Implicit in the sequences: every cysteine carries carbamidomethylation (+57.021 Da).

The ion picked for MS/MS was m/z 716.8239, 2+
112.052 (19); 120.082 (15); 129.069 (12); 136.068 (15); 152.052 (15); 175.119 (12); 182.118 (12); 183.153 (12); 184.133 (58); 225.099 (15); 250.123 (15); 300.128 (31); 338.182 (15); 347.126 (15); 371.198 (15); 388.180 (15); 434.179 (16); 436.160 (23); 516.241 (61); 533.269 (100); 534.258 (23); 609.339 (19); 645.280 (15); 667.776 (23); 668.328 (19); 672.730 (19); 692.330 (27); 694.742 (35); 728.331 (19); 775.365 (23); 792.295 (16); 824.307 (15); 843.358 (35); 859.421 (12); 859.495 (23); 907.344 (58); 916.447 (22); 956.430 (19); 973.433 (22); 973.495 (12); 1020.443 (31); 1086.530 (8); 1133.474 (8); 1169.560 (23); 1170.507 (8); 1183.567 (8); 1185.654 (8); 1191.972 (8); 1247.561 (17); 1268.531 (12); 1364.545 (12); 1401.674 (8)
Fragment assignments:
175.119  y1
516.241  y4
645.280  y5
907.344  y7
1020.443  y8
1247.561  y10
300.128  b3
956.430  y8-CH4SO
Peptide candidates:
- GQNLLDM[+15.9949]EPEDR (99%)
Modifications: oxidation on M7 | Precursor error: +2.3 ppm | Bond coverage: 7 of 11 | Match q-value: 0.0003 | Observed mass: 1431.633 Da | Order taken from the database: G1-Q2, D6-M7, P9-D11

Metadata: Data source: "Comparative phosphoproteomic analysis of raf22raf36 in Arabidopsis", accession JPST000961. The specimen is from Arabidopsis thaliana. Digested with trypsin. Instrument: TripleTOF 5600.